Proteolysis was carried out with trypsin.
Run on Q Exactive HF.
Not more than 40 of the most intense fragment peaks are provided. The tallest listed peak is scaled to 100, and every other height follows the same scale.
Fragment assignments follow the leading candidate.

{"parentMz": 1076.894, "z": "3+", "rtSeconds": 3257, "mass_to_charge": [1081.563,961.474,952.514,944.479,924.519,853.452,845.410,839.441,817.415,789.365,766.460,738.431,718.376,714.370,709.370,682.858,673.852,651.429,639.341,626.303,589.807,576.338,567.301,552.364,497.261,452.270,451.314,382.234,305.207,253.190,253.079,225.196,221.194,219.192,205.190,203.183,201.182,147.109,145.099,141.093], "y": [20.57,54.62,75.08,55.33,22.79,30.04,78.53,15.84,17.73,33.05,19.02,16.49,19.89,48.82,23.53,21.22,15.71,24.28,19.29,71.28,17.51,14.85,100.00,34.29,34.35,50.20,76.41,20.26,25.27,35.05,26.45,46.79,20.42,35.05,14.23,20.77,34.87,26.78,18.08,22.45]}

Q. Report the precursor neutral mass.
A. It is 3227.660 Da, since (m/z − 1.00728) × 3 gives that value.

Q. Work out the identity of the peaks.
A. 451.314 y_1 +K[iTRAQ8plex]; 552.364 y_2 +T; 738.431 y_4 +AD; 1081.563 y_7 +EVD; 576.338 b_2 +[iTRAQ8plex]-RD; 853.452 b_4 +NY; 952.514 b_5 +V; 589.807 b_7²⁺ +PE; 639.341 b_8²⁺ +V; 682.858 b_9²⁺ +S; 718.376 b_10²⁺ +A; 839.441 b_12²⁺ +LE; 961.474 b_14²⁺ +ED; 673.852 b_9-H2O²⁺; 709.370 b_10-H2O²⁺; 924.519 a_5

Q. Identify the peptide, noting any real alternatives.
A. [iTRAQ8plex]-RDNYVPEVSALEEDIIEVDADTK[iTRAQ8plex]
Certainty: 99%
Other candidates: n/a